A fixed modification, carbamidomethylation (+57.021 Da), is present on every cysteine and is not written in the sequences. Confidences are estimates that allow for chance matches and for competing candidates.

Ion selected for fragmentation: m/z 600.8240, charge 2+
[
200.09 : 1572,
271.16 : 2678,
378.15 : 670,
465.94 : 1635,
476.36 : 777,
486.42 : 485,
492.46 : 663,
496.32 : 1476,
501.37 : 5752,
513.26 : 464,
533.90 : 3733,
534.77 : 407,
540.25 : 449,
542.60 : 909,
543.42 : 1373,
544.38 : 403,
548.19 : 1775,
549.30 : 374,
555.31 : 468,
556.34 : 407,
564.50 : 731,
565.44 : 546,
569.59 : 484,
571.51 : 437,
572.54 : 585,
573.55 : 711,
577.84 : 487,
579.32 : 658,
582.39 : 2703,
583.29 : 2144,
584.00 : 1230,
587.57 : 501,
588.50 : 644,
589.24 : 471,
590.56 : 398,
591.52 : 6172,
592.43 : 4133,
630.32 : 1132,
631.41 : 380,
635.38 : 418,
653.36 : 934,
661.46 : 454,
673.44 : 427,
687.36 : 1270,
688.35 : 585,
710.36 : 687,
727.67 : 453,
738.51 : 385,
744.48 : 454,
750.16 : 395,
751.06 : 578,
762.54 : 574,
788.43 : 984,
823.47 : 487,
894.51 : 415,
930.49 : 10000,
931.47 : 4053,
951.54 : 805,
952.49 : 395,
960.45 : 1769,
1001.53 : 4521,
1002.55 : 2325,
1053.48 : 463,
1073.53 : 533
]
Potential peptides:
#1 AQAPATIGLACK, 0.99
Mods: only the fixed ones | Molecular formula: C51H89N15O16S | Monoisotopic mass: 1199.6332 Da | Matched intensity: 54% | Bonds covered: 8 of 11 | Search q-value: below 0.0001 | Neutral mass: 1199.633 Da
Ion assignments:
[
200.09 : 1572 b2,
271.16 : 2678 b3,
378.15 : 670 y3,
465.94 : 1635 y9(2+),
476.36 : 777 ?,
486.42 : 485 ?,
492.46 : 663 ?,
496.32 : 1476 ?,
501.37 : 5752 y10(2+),
513.26 : 464 ?,
533.90 : 3733 ?,
534.77 : 407 ?,
540.25 : 449 b6,
542.60 : 909 ?,
543.42 : 1373 ?,
544.38 : 403 ?,
548.19 : 1775 y5,
549.30 : 374 y5+i,
555.31 : 468 ?,
556.34 : 407 ?,
564.50 : 731 ?,
565.44 : 546 ?,
569.59 : 484 ?,
571.51 : 437 ?,
572.54 : 585 ?,
573.55 : 711 ?,
577.84 : 487 ?,
579.32 : 658 ?,
582.39 : 2703 ?,
583.29 : 2144 ?,
584.00 : 1230 ?,
587.57 : 501 ?,
588.50 : 644 ?,
589.24 : 471 ?,
590.56 : 398 ?,
591.52 : 6172 parent-H2O(2+),
592.43 : 4133 ?,
630.32 : 1132 ?,
631.41 : 380 ?,
635.38 : 418 b7-H2O,
653.36 : 934 b7,
661.46 : 454 y6,
673.44 : 427 ?,
687.36 : 1270 ?,
688.35 : 585 ?,
710.36 : 687 b8,
727.67 : 453 ?,
738.51 : 385 ?,
744.48 : 454 y7-H2O,
750.16 : 395 ?,
751.06 : 578 ?,
762.54 : 574 y7,
788.43 : 984 ?,
823.47 : 487 b9,
894.51 : 415 b10,
930.49 : 10000 y9,
931.47 : 4053 y9+i,
951.54 : 805 ?,
952.49 : 395 ?,
960.45 : 1769 ?,
1001.53 : 4521 y10,
1002.55 : 2325 y10+i,
1053.48 : 463 ?,
1073.53 : 533 ?
]

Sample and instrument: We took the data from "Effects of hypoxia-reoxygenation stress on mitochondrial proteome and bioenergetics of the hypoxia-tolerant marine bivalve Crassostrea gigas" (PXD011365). Organism: Magallana gigas. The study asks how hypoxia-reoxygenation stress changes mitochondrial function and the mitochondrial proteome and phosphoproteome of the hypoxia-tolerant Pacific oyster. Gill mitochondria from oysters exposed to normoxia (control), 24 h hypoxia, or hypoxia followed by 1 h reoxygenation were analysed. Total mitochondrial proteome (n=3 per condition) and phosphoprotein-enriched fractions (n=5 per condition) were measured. Sample details: material: gill mitochondria; extract: phosphoprotein-enriched mitochondrial proteins. Proteins were proteolysed with trypsin. The fragment scans are low resolution (about ±0.5 m/z).